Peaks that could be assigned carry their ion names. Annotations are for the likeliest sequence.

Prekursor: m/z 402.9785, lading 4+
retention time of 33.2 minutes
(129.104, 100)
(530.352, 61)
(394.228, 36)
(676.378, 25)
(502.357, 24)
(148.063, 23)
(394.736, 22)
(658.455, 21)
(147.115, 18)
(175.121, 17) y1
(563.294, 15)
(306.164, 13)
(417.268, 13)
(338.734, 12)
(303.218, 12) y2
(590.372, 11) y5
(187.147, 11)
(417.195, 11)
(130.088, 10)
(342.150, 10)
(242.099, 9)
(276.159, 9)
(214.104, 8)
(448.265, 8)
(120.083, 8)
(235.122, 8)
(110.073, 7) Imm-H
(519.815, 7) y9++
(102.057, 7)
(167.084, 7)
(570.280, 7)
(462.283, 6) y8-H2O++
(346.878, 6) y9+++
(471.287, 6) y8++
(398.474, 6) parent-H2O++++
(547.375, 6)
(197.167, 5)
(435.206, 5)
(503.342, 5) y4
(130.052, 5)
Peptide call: (pyro)-QMITNPHTISSIKR
P(correct): 0.90
Formula: C69H117N21O21S
Precursor error: +24.5 ppm
Intensity explained: 14%
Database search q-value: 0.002
Residues whose order the peaks leave open: Q1-N5, H7-I9, S11-I12

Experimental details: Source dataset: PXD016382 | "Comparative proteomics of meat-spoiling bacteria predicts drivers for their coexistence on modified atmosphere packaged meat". Conditions of this sample: material: bacterial cells; medium: meat simulation medium; time: exponential growth phase. Protease for the digest: trypsin. MS2 spectra: HCD, acquired on Q Exactive HF-X.